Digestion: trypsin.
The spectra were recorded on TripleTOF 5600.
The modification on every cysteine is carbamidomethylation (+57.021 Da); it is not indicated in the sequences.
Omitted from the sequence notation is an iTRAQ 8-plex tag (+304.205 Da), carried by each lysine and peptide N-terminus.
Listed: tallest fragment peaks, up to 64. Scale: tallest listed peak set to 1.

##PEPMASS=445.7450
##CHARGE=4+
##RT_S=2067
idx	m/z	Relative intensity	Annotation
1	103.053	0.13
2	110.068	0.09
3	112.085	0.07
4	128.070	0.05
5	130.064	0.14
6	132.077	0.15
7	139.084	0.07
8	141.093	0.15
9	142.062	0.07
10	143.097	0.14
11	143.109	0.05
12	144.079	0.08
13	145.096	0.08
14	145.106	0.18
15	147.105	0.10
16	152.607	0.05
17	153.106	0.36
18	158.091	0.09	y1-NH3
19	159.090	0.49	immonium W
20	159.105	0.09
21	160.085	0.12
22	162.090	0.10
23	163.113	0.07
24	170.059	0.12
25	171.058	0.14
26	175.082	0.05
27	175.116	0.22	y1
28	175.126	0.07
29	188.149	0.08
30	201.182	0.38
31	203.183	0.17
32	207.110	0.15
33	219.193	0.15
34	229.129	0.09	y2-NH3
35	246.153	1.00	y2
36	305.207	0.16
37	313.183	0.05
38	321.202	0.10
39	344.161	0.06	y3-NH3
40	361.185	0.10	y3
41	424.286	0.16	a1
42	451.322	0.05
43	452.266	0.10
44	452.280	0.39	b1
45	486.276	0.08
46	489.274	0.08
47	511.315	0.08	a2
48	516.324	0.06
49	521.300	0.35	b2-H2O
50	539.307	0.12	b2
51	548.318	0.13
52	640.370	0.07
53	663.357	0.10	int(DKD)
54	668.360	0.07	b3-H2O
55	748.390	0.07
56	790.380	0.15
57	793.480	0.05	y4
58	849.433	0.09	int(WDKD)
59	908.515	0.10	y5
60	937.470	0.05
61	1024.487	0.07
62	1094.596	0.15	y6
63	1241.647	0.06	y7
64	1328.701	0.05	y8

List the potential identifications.
FSFWDKDAR
Probability: 99%